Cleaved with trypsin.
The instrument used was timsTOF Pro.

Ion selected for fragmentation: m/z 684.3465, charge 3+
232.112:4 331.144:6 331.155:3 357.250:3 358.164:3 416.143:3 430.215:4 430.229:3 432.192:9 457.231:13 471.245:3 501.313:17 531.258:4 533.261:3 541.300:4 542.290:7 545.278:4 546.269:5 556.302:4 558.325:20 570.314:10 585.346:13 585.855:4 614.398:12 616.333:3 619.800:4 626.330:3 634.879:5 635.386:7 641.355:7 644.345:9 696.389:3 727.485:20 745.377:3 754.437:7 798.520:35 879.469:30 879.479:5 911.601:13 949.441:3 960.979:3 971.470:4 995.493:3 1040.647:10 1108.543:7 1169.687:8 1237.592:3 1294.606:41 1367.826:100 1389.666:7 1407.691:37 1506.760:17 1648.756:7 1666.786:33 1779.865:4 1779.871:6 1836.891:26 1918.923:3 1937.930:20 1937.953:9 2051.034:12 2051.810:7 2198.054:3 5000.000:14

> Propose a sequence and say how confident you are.
LTGIC[+57.0215]VIGENDPSHPNTVK [very strong]

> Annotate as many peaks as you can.
y12 (1294.606), y13 (1407.691), y15 (1666.786), y8 (879.469), y17 (1836.891), y18 (1937.930), y5 (558.325), y14 (1506.760), parent (2051.034), b6 (644.345), int. TGIC[+57.0215] (432.192), y10 (1108.543), y13-H2O (1389.666), int. GIC[+57.0215] (331.144), y16 (1779.871), b5 (545.278), y5-NH3 (541.300), int. GIC[+57.0215]V (430.215), int. GEND (416.143), y14-NH3++ (745.377), b6-H2O (626.330), y11 (1237.592)
Likely co-fragmented peptide: VVEEIAIIPTKR, 2+, precursor 684.42. Ions: b4 (457.231), y4 (501.313), b5 (570.314), y5 (614.398), b6 (641.355), y6 (727.485), b7 (754.437), y7 (798.520), y8 (911.601), y9 (1040.647), y10 (1169.687)